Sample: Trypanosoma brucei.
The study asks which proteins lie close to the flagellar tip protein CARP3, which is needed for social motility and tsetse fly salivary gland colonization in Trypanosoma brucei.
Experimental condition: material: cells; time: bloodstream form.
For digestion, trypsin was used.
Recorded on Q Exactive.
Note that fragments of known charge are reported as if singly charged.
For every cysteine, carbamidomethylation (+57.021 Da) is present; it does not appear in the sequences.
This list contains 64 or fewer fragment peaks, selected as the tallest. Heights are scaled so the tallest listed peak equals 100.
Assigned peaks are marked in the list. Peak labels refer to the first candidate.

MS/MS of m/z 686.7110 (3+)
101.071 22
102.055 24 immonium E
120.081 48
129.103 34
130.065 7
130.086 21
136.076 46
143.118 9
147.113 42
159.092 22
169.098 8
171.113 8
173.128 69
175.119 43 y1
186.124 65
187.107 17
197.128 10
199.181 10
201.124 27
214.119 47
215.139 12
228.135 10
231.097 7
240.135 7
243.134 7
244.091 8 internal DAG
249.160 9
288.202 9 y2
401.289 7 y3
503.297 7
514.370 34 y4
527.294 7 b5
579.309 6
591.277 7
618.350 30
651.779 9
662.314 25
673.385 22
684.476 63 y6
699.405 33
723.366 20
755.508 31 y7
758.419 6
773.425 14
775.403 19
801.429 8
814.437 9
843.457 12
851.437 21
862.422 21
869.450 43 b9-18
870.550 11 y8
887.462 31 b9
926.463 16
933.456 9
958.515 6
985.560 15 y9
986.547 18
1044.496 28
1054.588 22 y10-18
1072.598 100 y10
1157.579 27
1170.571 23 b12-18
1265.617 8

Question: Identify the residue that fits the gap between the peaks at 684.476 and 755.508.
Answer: The gap comes to 71.032. The residue that fits is alanine (A), residue mass 71.037.

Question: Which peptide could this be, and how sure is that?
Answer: LREGATATSVSDDAGILLLR 0.99

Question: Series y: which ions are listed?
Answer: y1, y2, y3, y4, y6, y7, y8, y9 and y10.

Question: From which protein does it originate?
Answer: Autophagy-related protein 27 (Tb06.4F7.440, Q585Z2), residues 94 to 113.

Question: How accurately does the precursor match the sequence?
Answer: Expected m/z 686.7112; deviation -0.2 ppm.

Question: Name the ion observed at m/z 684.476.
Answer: The annotation at m/z 684.476 is y6, which stands for the last 6 residues (GILLLR), charge 1+.